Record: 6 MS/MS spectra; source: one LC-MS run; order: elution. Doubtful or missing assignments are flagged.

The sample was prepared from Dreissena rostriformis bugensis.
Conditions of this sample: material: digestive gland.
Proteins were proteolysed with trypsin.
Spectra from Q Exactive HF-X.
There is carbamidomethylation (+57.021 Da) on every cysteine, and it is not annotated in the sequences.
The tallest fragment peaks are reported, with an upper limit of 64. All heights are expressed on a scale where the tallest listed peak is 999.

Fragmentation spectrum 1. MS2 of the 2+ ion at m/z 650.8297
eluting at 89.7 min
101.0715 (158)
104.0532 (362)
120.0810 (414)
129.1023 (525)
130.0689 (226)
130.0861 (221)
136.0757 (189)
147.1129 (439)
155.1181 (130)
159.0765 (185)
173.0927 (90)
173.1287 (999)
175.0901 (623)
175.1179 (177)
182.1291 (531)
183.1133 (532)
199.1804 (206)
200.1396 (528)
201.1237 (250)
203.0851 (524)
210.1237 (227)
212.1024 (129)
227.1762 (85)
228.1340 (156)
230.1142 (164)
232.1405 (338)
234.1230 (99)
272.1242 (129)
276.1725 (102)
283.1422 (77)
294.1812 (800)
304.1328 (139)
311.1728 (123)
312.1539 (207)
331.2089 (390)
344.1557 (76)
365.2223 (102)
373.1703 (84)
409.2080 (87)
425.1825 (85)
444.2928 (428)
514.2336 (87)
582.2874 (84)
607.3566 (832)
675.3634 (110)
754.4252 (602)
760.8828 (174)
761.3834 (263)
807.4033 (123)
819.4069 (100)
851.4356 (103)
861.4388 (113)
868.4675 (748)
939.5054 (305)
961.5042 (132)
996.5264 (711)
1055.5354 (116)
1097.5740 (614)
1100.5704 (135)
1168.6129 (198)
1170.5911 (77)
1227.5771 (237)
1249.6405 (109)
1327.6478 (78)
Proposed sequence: MATGANFYIVGR isolated at M+1, 99%
Bonds covered: 11 of 11
Ion assignments:
101.0715 (158) n/a
104.0532 (362) imm(M)
120.0810 (414) imm(F)
129.1023 (525) n/a
130.0689 (226) n/a
130.0861 (221) n/a
136.0757 (189) imm(Y)
147.1129 (439) n/a
155.1181 (130) n/a
159.0765 (185) int(TG)
173.0927 (90) int(AT)
173.1287 (999) n/a
175.0901 (623) a2
175.1179 (177) y1
182.1291 (531) n/a
183.1133 (532) n/a
199.1804 (206) n/a
200.1396 (528) n/a
201.1237 (250) n/a
203.0851 (524) b2
210.1237 (227) n/a
212.1024 (129) int(ATG-H2O)
227.1762 (85) n/a
228.1340 (156) n/a
230.1142 (164) int(ATG)
232.1405 (338) y2
234.1230 (99) n/a
272.1242 (129) n/a
276.1725 (102) n/a
283.1422 (77) n/a
294.1812 (800) n/a
304.1328 (139) b3
311.1728 (123) n/a
312.1539 (207) n/a
331.2089 (390) y3
344.1557 (76) int(TGAN)
365.2223 (102) n/a
373.1703 (84) n/a
409.2080 (87) n/a
425.1825 (85) int(NFY)
444.2928 (428) y4
514.2336 (87) n/a
582.2874 (84) n/a
607.3566 (832) y5
675.3634 (110) n/a
754.4252 (602) y6
760.8828 (174) n/a
761.3834 (263) n/a
807.4033 (123) n/a
819.4069 (100) n/a
851.4356 (103) y7-NH3
861.4388 (113) n/a
868.4675 (748) y7
939.5054 (305) y8
961.5042 (132) n/a
996.5264 (711) y9
1055.5354 (116) n/a
1097.5740 (614) y10
1100.5704 (135) n/a
1168.6129 (198) y11
1170.5911 (77) n/a
1227.5771 (237) n/a
1249.6405 (109) n/a
1327.6478 (78) n/a

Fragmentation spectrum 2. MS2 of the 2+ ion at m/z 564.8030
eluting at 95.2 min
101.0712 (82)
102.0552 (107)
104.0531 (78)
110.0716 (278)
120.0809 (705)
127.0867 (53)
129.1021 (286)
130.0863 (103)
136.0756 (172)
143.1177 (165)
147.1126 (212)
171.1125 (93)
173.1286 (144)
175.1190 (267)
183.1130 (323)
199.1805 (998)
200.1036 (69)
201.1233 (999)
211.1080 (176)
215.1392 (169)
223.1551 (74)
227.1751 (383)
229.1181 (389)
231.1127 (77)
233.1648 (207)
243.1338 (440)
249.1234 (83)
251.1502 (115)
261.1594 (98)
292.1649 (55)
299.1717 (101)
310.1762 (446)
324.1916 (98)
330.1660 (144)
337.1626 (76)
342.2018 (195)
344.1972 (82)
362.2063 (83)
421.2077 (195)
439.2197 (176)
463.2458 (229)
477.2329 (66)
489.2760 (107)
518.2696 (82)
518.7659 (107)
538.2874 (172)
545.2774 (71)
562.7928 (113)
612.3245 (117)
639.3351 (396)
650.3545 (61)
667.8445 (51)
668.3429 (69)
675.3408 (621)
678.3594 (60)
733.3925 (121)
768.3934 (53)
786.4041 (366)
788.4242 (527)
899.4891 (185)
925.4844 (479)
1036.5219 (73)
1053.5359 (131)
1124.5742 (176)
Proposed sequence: EVLFTVEYK isolated at M+1, 99%
Bonds covered: 7 of 8
Ion assignments:
101.0712 (82) n/a
102.0552 (107) a1
104.0531 (78) n/a
110.0716 (278) n/a
120.0809 (705) imm(F)
127.0867 (53) n/a
129.1021 (286) y1-H2O
130.0863 (103) y1-NH3
136.0756 (172) imm(Y)
143.1177 (165) n/a
147.1126 (212) y1
171.1125 (93) n/a
173.1286 (144) n/a
175.1190 (267) n/a
183.1130 (323) n/a
199.1805 (998) n/a
200.1036 (69) n/a
201.1233 (999) a2
211.1080 (176) b2-H2O
215.1392 (169) n/a
223.1551 (74) n/a
227.1751 (383) n/a
229.1181 (389) b2
231.1127 (77) n/a
233.1648 (207) n/a
243.1338 (440) n/a
249.1234 (83) n/a
251.1502 (115) n/a
261.1594 (98) n/a
292.1649 (55) y2-H2O
299.1717 (101) n/a
310.1762 (446) y2
324.1916 (98) b3-H2O
330.1660 (144) int(TVE)
337.1626 (76) n/a
342.2018 (195) b3
344.1972 (82) int(LFT-H2O)
362.2063 (83) int(LFT)
421.2077 (195) y3-H2O
439.2197 (176) y3
463.2458 (229) n/a
477.2329 (66) int(FTVE)
489.2760 (107) b4
518.2696 (82) n/a
518.7659 (107) n/a
538.2874 (172) y4
545.2774 (71) n/a
562.7928 (113) n/a
612.3245 (117) n/a
639.3351 (396) y5
650.3545 (61) n/a
667.8445 (51) n/a
668.3429 (69) n/a
675.3408 (621) n/a
678.3594 (60) n/a
733.3925 (121) n/a
768.3934 (53) y6-H2O
786.4041 (366) y6
788.4242 (527) n/a
899.4891 (185) y7
925.4844 (479) n/a
1036.5219 (73) n/a
1053.5359 (131) n/a
1124.5742 (176) n/a

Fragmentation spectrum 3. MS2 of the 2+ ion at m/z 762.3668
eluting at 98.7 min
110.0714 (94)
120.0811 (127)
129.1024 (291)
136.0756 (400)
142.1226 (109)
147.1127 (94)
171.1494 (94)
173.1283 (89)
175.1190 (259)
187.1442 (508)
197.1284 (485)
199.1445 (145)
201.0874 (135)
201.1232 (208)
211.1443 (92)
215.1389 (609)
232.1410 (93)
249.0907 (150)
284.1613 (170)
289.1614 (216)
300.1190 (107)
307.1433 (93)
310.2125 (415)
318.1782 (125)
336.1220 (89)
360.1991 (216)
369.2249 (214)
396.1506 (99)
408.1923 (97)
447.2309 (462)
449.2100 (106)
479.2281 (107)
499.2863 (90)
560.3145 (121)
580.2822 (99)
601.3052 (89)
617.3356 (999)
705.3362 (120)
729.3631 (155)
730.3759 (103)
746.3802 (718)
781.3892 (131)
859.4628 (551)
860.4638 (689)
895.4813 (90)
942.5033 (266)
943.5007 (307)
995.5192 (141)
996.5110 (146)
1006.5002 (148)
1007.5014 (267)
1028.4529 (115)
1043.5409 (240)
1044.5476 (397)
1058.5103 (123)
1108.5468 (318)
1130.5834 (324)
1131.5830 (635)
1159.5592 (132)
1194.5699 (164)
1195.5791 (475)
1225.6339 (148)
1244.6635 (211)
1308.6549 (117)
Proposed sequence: LPAGGVGDMFVATCK isolated at M+1, 70%
Ion assignments:
110.0714 (94) n/a
120.0811 (127) imm(F)
129.1024 (291) y1-H2O
136.0756 (400) n/a
142.1226 (109) n/a
147.1127 (94) y1
171.1494 (94) n/a
173.1283 (89) n/a
175.1190 (259) n/a
187.1442 (508) n/a
197.1284 (485) n/a
199.1445 (145) n/a
201.0874 (135) n/a
201.1232 (208) n/a
211.1443 (92) b2
215.1389 (609) n/a
232.1410 (93) n/a
249.0907 (150) n/a
284.1613 (170) n/a
289.1614 (216) n/a
300.1190 (107) n/a
307.1433 (93) y2
310.2125 (415) n/a
318.1782 (125) n/a
336.1220 (89) n/a
360.1991 (216) n/a
369.2249 (214) n/a
396.1506 (99) n/a
408.1923 (97) y3
447.2309 (462) n/a
449.2100 (106) n/a
479.2281 (107) y4
499.2863 (90) n/a
560.3145 (121) n/a
580.2822 (99) n/a
601.3052 (89) n/a
617.3356 (999) n/a
705.3362 (120) y14++
729.3631 (155) n/a
730.3759 (103) n/a
746.3802 (718) n/a
781.3892 (131) n/a
859.4628 (551) n/a
860.4638 (689) n/a
895.4813 (90) n/a
942.5033 (266) n/a
943.5007 (307) n/a
995.5192 (141) n/a
996.5110 (146) n/a
1006.5002 (148) n/a
1007.5014 (267) n/a
1028.4529 (115) y9
1043.5409 (240) n/a
1044.5476 (397) n/a
1058.5103 (123) n/a
1108.5468 (318) n/a
1130.5834 (324) n/a
1131.5830 (635) n/a
1159.5592 (132) n/a
1194.5699 (164) n/a
1195.5791 (475) n/a
1225.6339 (148) n/a
1244.6635 (211) n/a
1308.6549 (117) n/a

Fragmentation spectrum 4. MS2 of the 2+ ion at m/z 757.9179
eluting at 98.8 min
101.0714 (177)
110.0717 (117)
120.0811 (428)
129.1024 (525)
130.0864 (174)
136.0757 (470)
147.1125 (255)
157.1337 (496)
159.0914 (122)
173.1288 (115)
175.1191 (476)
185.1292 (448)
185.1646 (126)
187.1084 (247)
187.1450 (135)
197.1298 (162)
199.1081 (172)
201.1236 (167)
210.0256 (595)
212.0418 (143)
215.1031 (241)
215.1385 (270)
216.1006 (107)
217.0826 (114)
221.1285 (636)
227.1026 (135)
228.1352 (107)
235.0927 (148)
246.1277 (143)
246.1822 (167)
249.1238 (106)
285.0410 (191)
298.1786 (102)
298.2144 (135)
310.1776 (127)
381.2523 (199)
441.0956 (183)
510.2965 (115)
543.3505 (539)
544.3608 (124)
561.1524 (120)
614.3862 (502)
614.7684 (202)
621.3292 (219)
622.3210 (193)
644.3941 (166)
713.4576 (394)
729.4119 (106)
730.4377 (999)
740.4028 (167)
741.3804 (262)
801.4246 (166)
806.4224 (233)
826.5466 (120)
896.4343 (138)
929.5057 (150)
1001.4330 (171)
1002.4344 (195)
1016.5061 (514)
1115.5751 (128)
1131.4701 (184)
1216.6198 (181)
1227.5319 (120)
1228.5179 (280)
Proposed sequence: AILTVSQYQSLYK isolated at M+1, 99%
Bonds covered: 8 of 12
Ion assignments:
101.0714 (177) imm(Q)
110.0717 (117) n/a
120.0811 (428) n/a
129.1024 (525) y1-H2O
130.0864 (174) y1-NH3
136.0757 (470) imm(Y)
147.1125 (255) y1
157.1337 (496) a2
159.0914 (122) n/a
173.1288 (115) n/a
175.1191 (476) n/a
185.1292 (448) b2
185.1646 (126) n/a
187.1084 (247) n/a
187.1450 (135) n/a
197.1298 (162) n/a
199.1081 (172) n/a
201.1236 (167) n/a
210.0256 (595) n/a
212.0418 (143) n/a
215.1031 (241) n/a
215.1385 (270) n/a
216.1006 (107) n/a
217.0826 (114) n/a
221.1285 (636) n/a
227.1026 (135) n/a
228.1352 (107) n/a
235.0927 (148) n/a
246.1277 (143) n/a
246.1822 (167) n/a
249.1238 (106) n/a
285.0410 (191) n/a
298.1786 (102) n/a
298.2144 (135) b3
310.1776 (127) y2
381.2523 (199) b4-H2O
441.0956 (183) n/a
510.2965 (115) y4
543.3505 (539) n/a
544.3608 (124) n/a
561.1524 (120) n/a
614.3862 (502) n/a
614.7684 (202) n/a
621.3292 (219) y5-NH3
622.3210 (193) n/a
644.3941 (166) n/a
713.4576 (394) n/a
729.4119 (106) n/a
730.4377 (999) n/a
740.4028 (167) n/a
741.3804 (262) n/a
801.4246 (166) y6
806.4224 (233) n/a
826.5466 (120) n/a
896.4343 (138) n/a
929.5057 (150) n/a
1001.4330 (171) n/a
1002.4344 (195) n/a
1016.5061 (514) y8
1115.5751 (128) y9
1131.4701 (184) n/a
1216.6198 (181) y10
1227.5319 (120) n/a
1228.5179 (280) n/a

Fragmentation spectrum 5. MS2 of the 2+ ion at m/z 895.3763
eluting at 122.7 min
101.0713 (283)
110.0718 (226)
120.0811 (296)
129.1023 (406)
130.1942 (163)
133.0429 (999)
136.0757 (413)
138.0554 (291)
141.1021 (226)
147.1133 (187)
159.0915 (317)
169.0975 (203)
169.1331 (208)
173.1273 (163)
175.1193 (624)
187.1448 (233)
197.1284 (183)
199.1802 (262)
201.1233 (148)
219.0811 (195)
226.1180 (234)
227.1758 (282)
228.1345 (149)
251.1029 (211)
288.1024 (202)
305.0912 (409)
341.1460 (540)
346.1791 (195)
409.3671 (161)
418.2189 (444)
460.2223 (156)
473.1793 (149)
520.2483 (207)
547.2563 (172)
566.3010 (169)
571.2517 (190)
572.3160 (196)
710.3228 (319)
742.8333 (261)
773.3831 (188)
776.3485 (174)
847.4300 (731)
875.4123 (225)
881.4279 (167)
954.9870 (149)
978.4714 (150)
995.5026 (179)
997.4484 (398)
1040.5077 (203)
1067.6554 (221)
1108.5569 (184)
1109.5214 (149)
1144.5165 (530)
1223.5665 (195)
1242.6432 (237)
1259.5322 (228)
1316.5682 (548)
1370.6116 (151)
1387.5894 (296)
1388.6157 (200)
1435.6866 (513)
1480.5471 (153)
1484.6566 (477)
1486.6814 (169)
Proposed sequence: SGCPAGDFTWYEGWR isolated at M+1, 99%
Bonds covered: 10 of 14
Ion assignments:
101.0713 (283) n/a
110.0718 (226) n/a
120.0811 (296) imm(F)
129.1023 (406) n/a
130.1942 (163) n/a
133.0429 (999) imm(C(cam))
136.0757 (413) imm(Y)
138.0554 (291) n/a
141.1021 (226) n/a
147.1133 (187) n/a
159.0915 (317) imm(W)
169.0975 (203) n/a
169.1331 (208) n/a
173.1273 (163) n/a
175.1193 (624) y1
187.1448 (233) n/a
197.1284 (183) n/a
199.1802 (262) n/a
201.1233 (148) n/a
219.0811 (195) n/a
226.1180 (234) int(PAG)
227.1758 (282) n/a
228.1345 (149) n/a
251.1029 (211) n/a
288.1024 (202) n/a
305.0912 (409) b3
341.1460 (540) int(PAGD)
346.1791 (195) n/a
409.3671 (161) n/a
418.2189 (444) y3
460.2223 (156) n/a
473.1793 (149) b5
520.2483 (207) n/a
547.2563 (172) y4
566.3010 (169) n/a
571.2517 (190) n/a
572.3160 (196) n/a
710.3228 (319) y5
742.8333 (261) y12++
773.3831 (188) n/a
776.3485 (174) n/a
847.4300 (731) n/a
875.4123 (225) n/a
881.4279 (167) n/a
954.9870 (149) n/a
978.4714 (150) n/a
995.5026 (179) n/a
997.4484 (398) y7
1040.5077 (203) n/a
1067.6554 (221) n/a
1108.5569 (184) n/a
1109.5214 (149) n/a
1144.5165 (530) y8
1223.5665 (195) n/a
1242.6432 (237) n/a
1259.5322 (228) y9
1316.5682 (548) y10
1370.6116 (151) n/a
1387.5894 (296) y11
1388.6157 (200) n/a
1435.6866 (513) n/a
1480.5471 (153) n/a
1484.6566 (477) y12
1486.6814 (169) n/a

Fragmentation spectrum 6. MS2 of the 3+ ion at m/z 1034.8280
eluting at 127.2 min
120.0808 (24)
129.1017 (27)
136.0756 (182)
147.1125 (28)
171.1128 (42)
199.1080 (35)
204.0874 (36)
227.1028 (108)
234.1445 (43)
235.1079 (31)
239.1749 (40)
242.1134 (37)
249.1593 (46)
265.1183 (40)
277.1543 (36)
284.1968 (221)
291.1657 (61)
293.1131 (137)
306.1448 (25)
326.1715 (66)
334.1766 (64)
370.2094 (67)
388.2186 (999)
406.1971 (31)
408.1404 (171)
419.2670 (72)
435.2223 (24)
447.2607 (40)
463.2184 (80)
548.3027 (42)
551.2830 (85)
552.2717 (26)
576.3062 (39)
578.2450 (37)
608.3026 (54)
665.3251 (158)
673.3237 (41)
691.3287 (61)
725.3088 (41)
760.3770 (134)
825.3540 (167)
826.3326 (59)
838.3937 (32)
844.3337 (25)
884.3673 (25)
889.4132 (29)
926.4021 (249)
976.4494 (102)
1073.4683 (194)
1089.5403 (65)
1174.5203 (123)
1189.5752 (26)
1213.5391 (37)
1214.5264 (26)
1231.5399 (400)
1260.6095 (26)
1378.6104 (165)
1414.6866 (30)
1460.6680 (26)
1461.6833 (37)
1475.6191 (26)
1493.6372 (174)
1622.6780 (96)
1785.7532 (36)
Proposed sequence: EVDFFAEHVDTVAPEPEVISEPMTAGQR isolated at M+2, 60%
Ion assignments:
120.0808 (24) imm(F)
129.1017 (27) n/a
136.0756 (182) n/a
147.1125 (28) n/a
171.1128 (42) n/a
199.1080 (35) n/a
204.0874 (36) n/a
227.1028 (108) n/a
234.1445 (43) n/a
235.1079 (31) n/a
239.1749 (40) n/a
242.1134 (37) n/a
249.1593 (46) n/a
265.1183 (40) n/a
277.1543 (36) n/a
284.1968 (221) n/a
291.1657 (61) n/a
293.1131 (137) n/a
306.1448 (25) n/a
326.1715 (66) n/a
334.1766 (64) n/a
370.2094 (67) n/a
388.2186 (999) n/a
406.1971 (31) n/a
408.1404 (171) n/a
419.2670 (72) n/a
435.2223 (24) n/a
447.2607 (40) n/a
463.2184 (80) n/a
548.3027 (42) n/a
551.2830 (85) n/a
552.2717 (26) n/a
576.3062 (39) n/a
578.2450 (37) n/a
608.3026 (54) n/a
665.3251 (158) n/a
673.3237 (41) n/a
691.3287 (61) n/a
725.3088 (41) n/a
760.3770 (134) y7
825.3540 (167) n/a
826.3326 (59) n/a
838.3937 (32) n/a
844.3337 (25) n/a
884.3673 (25) n/a
889.4132 (29) y8
926.4021 (249) n/a
976.4494 (102) y9
1073.4683 (194) n/a
1089.5403 (65) y10
1174.5203 (123) n/a
1189.5752 (26) n/a
1213.5391 (37) n/a
1214.5264 (26) n/a
1231.5399 (400) n/a
1260.6095 (26) n/a
1378.6104 (165) n/a
1414.6866 (30) y13
1460.6680 (26) b13
1461.6833 (37) b13 M+1
1475.6191 (26) n/a
1493.6372 (174) n/a
1622.6780 (96) n/a
1785.7532 (36) n/a